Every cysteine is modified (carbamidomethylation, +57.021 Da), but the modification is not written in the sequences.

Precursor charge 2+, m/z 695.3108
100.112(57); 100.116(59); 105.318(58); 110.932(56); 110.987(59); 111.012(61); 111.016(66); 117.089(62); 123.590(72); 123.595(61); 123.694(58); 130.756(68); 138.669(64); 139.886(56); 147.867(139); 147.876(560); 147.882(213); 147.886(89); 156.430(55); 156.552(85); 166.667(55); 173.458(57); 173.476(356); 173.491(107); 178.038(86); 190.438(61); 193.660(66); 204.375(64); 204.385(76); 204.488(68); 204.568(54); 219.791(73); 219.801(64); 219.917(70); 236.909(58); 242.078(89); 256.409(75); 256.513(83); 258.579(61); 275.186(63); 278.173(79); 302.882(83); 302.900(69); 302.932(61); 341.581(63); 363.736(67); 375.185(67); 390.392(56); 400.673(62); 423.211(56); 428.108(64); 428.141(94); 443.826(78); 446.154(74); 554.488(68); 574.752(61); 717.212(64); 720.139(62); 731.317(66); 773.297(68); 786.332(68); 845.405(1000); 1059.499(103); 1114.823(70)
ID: DSGADVPEEEVSR (prob. 0.90)
Modifications: none; Monoisotopic mass: 1388.6056 Da; Share of listed intensity explained: 24%; Backbone bonds with an ion: 3 of 12; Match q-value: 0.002; Organism: Nitratidesulfovibrio vulgaris; Observed mass: 1388.607 Da; Residues the ladder does not order: D1-A4, P7-R13
Fragment ions:
b3-H2O	242.078
y7++	423.211
b5-H2O	428.141
b5	446.154
y6-NH3	731.317
y7	845.405
y9	1059.499

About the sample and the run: Taxonomy: Nitratidesulfovibrio vulgaris str. Hildenborough. Recorded for this sample: strain: Hildenborough DSM 644; material: whole cell pellet; treatment: no sulfamethoxazole; dose: 0 µM; medium: hydrogen, acetate, sulfate; time: day 31, late stationary phase; extract: tryptic digest of crude extract. Proteins were cut into peptides with trypsin. Acquired on Orbitrap Fusion with HCD.